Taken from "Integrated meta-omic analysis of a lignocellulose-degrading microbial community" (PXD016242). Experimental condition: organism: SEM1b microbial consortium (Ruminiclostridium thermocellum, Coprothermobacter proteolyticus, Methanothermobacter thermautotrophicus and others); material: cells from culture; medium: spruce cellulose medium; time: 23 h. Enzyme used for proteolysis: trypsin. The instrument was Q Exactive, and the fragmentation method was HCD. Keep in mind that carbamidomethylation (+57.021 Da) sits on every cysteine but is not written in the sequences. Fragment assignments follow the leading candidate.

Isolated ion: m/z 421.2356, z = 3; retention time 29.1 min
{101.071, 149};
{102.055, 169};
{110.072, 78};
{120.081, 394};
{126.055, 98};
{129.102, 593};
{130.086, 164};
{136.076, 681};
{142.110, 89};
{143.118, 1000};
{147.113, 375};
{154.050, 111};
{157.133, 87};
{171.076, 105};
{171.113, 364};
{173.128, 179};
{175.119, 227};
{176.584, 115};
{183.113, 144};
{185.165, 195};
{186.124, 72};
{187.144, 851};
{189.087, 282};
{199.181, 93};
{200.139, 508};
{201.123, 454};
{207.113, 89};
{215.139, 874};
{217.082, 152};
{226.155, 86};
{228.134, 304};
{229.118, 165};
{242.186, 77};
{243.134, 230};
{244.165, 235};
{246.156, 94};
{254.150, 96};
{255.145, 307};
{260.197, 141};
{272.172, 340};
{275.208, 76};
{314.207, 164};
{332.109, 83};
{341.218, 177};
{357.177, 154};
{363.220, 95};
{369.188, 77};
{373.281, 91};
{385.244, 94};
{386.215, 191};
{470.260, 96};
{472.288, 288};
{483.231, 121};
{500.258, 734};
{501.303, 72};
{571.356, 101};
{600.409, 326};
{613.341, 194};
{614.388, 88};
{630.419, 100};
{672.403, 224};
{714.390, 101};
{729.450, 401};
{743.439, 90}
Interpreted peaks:
m/z 175.119: y1
m/z 272.172: y2
m/z 386.215: y3
m/z 500.258: y4
m/z 613.341: y5
m/z 714.390: y6
m/z 215.139: b2
m/z 314.207: b3
m/z 385.244: b4
m/z 255.145: y2-17
m/z 369.188: y3-17
m/z 483.231: y4-17
m/z 187.144: a2
m/z 136.076: imm Y
Top candidate: TLVAYTLNNPR [99%]
PTMs: none; Formula: C56H92N16O17; Calculated mass: 1260.6826 Da; Precursor error: +1.8 ppm; Explained intensity: 33%; Bonds covered: 9 of 10; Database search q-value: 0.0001; Source protein: Putrescine aminotransferase (Putrescine--2-oxoglutaricacid transaminase) (PATase) (PAT) (COPRO5265_0652, B5Y8A4); Protein positions: 365-375; Species: Coprothermobacter proteolyticus; Observed mass: 1260.685 Da